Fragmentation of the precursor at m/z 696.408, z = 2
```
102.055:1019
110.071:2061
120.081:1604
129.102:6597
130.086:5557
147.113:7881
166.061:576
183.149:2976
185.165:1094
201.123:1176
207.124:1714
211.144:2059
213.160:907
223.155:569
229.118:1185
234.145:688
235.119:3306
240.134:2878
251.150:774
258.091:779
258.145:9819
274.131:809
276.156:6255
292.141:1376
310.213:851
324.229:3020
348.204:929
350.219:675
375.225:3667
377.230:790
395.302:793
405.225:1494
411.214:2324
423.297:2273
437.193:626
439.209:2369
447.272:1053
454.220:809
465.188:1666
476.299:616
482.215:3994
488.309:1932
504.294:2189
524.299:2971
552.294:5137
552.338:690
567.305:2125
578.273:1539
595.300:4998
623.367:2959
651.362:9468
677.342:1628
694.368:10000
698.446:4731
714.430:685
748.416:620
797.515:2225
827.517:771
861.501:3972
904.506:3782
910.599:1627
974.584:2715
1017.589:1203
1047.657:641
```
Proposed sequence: [Carbamyl]-FGPHLVPILVEK (99%)
Mods: carbamylation on the N-terminus | Monoisotopic mass: 1390.7973 Da | Intensity explained: 69% | Cleavages seen: 8 of 11 | Neutral mass: 1390.801 Da | Order not shown by the fragments: F1-P3, P7-I8
Interpreted peaks: {"102.055": "immonium E", "110.071": "immonium H", "120.081": "immonium F", "129.102": "y_1-H2O", "130.086": "y_1-NH3", "147.113": "y_1", "183.149": "PI-CO internal", "185.165": "LV-CO internal", "201.123": "VE-CO internal", "207.124": "PH-CO internal", "211.144": "PI internal", "213.160": "LV internal", "223.155": "HL-CO internal", "229.118": "VE internal", "235.119": "PH internal", "251.150": "HL internal", "258.145": "y_2-H2O", "276.156": "y_2", "292.141": "GPH internal", "310.213": "LVP internal", "324.229": "PIL internal", "348.204": "PHL internal", "350.219": "HLV internal", "375.225": "y_3", "405.225": "GPHL internal", "423.297": "LVPI internal", "447.272": "PHLV internal", "454.220": "a_4", "482.215": "b_4", "488.309": "y_4", "552.338": "PILVE internal", "567.305": "a_5", "595.300": "b_5", "694.368": "b_6", "698.446": "y_6", "797.515": "y_7", "904.506": "b_8", "910.599": "y_8", "1017.589": "b_9", "1047.657": "y_9"}

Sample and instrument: organism=Homo sapiens. Sample details: clinical group: histologically normal; time: adult; material: CD4+ T cells; extract: basic reversed-phase peptide fractionation; method: basic reversed-phase fractionation, LTQ Orbitrap Velos; fraction: 02. Peptides were generated by digestion with trypsin. Note that fragmentation was by HCD.